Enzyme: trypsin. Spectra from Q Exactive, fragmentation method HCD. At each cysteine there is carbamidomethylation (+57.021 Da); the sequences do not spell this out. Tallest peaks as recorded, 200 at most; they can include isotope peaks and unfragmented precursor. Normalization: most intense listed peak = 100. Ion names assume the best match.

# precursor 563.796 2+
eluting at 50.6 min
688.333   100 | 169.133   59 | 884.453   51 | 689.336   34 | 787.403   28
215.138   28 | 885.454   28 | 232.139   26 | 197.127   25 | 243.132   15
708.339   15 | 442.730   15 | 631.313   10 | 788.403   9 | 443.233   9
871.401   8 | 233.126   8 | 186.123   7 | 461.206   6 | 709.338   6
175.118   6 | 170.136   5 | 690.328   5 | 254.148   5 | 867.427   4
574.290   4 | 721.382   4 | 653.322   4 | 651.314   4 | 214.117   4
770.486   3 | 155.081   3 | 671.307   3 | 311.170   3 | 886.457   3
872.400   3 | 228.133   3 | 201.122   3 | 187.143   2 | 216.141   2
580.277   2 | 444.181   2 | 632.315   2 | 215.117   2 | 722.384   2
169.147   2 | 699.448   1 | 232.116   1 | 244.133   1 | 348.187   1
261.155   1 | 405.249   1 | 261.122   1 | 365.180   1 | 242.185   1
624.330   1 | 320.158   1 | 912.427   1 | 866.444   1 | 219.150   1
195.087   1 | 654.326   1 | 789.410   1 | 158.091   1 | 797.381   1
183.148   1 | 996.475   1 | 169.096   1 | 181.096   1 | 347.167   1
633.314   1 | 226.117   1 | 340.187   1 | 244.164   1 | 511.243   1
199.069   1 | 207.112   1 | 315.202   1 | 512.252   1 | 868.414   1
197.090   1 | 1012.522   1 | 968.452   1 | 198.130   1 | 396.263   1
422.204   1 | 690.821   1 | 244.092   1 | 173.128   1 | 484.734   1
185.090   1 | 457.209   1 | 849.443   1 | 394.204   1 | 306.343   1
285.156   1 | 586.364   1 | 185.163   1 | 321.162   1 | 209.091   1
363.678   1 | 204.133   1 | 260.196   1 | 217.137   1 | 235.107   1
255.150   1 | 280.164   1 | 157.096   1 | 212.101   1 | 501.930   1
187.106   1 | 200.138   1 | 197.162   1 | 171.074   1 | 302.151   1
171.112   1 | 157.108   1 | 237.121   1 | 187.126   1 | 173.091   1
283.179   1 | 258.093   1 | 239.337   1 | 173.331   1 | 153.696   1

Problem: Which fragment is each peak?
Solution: internal VG at 157.10, y1-H2O at 157.11, y1-NH3 at 158.09, internal PV-CO at 169.13, internal PV-CO M+1 at 170.14, internal GL at 171.11, y1 at 175.12, internal PV at 197.13, internal PV M+1 at 198.13, internal LN-CO at 200.14, internal VGG at 214.12, a2 at 215.14, a2 M+1 at 216.14, internal LN at 228.13, y2 at 232.14, b2 at 243.13, b2 M+1 at 244.13, internal PVG at 254.15, internal PVG M+1 at 255.15, internal GLN at 285.16, internal PVGG at 311.17, b3 at 340.19, y3 at 347.17, y8^2 at 394.20, y9^2 at 442.73, y9^2 M+1 at 443.23, y4-NH3 at 444.18, y4 at 461.21, y5 at 574.29, y6 at 631.31, y6 M+1 at 632.32, y6 M+2 at 633.31, y7-NH3 at 671.31, y7 at 688.33, y7 M+1 at 689.34, y8 at 787.40, y8 M+1 at 788.40, y8 M+2 at 789.41, y9-H2O at 866.44, y9-NH3 at 867.43, y9 at 884.45, y9 M+1 at 885.45, y9 M+2 at 886.46, y10-NH3 at 996.48

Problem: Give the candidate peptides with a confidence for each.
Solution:
- IEPVGGLNDGR - 0.99

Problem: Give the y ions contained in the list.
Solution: y1, y2, y3, y4, y5, y6, y7, y8 and y9.

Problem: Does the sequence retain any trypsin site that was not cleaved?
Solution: Missed cleavages: none.

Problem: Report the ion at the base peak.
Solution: The peak at m/z 688.333 belongs to y7, i.e. the last 7 residues (GGLNDGR), charge 1+.

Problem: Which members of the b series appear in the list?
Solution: b2 and b3.